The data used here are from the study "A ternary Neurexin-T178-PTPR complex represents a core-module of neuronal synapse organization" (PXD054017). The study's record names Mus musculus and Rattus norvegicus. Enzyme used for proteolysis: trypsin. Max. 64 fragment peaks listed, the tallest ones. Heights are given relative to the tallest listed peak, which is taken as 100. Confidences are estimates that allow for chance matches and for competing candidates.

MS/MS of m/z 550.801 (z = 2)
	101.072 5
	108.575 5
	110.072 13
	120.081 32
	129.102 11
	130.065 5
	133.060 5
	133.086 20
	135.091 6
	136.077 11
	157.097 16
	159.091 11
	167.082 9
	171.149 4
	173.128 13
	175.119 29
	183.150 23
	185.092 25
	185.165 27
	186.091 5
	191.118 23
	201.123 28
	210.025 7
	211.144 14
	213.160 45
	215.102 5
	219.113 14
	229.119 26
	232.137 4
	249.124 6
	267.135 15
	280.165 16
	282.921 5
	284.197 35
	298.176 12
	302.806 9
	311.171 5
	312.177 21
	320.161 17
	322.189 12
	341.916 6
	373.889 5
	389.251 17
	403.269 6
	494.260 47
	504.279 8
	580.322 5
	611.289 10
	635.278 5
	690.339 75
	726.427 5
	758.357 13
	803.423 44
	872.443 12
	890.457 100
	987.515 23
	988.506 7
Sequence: LPSLGEDTLR (high)
Modified residues: none | Calculated mass: 1099.5873 Da | Share of listed intensity explained: 52% | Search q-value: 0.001
Peaks accounted for: 175.12 = y1 | 389.25 = y3 | 504.28 = y4 | 690.34 = y6 | 803.42 = y7 | 890.46 = y8 | 987.52 = y9 | 494.26 = y9^2+ | 211.14 = b2 | 298.18 = b3 | 872.44 = y8-H2O | 280.17 = b3-H2O | 183.15 = a2 | 157.10 = int. PS-CO | 167.08 = int. PS-H2O | 173.13 = int. SL-CO | 185.09 = int. PS | 201.12 = int. SL